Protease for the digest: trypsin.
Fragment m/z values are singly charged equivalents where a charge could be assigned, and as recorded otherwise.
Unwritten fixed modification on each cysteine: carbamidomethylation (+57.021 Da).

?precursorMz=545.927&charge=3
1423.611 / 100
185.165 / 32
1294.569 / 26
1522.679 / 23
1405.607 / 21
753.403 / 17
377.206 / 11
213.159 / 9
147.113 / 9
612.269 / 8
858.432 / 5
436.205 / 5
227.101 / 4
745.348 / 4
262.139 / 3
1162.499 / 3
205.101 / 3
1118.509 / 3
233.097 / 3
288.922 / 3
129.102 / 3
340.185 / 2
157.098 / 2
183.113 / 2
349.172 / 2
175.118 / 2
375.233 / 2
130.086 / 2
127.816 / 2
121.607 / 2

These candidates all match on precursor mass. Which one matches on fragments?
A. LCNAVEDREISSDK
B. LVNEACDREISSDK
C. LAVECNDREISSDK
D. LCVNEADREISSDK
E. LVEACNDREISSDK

E, peptide LVEACNDREISSDK. Counting the matched b and y ions gives 5 for A, 7 for B, 6 for C, 5 for D and 9 for E.

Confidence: 0.98
Fragment matches:
* 1423.611 = y12
* 185.165 = a2
* 1294.569 = y11
* 1522.679 = y13
* 1405.607 = y12-18
* 213.159 = b2
* 147.113 = y1
* 612.269 = y10^2
* 436.205 = y4
* 262.139 = y2
* 129.102 = y1-18
* 349.172 = y3
* 130.086 = y1-17